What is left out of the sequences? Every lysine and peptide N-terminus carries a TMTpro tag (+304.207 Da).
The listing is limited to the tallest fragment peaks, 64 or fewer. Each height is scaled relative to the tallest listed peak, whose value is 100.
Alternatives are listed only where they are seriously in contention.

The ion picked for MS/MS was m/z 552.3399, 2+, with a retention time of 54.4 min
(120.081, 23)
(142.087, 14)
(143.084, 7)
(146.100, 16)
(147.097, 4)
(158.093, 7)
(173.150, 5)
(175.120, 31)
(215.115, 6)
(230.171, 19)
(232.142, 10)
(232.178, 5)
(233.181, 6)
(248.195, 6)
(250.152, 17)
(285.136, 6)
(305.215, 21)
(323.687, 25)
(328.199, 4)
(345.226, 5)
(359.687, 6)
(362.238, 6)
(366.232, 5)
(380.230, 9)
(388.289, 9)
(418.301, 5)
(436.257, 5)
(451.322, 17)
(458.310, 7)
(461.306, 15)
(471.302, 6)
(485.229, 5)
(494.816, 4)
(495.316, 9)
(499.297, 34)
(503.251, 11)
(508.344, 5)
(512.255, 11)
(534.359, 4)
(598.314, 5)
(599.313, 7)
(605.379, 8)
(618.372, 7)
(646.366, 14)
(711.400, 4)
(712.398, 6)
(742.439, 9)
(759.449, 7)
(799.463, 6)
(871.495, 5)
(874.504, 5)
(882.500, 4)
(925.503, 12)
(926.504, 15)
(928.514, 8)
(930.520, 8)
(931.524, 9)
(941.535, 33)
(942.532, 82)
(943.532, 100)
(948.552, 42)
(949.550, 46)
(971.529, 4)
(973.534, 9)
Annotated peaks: y(1) +R = 175.120, y(2) +G = 232.142, y(3) +L = 345.226, y(4) +L = 458.310, y(5) +F = 605.379, y(6) +H = 742.439, b(1) +G = 362.238, b(2) +H = 499.297, b(3) +F = 646.366, b(4) +L = 759.449, b(4)++ = 380.230, y(1)-NH3 = 158.093, y(2)-NH3 = 215.115, y(3)-NH3 = 328.199, a(2) = 471.302, a(3) = 618.372, Imm-F = 120.081, cleaved tag = 305.215
Top candidate: GHFLLGR, confident, 99%
Mods: only the fixed ones
Chemical formula: C45[13C]7H83N13[15N]2O11
Calculated monoisotopic mass: 1102.6572 Da
Precursor mass error: +7.3 ppm
Cleavages seen: 6 of 6
Measured neutral mass: 1102.665 Da
Stretches of unproven order: none

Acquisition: The sample material stems from Mus musculus. The protease here was trypsin. Setup: Orbitrap Exploris 480, HCD.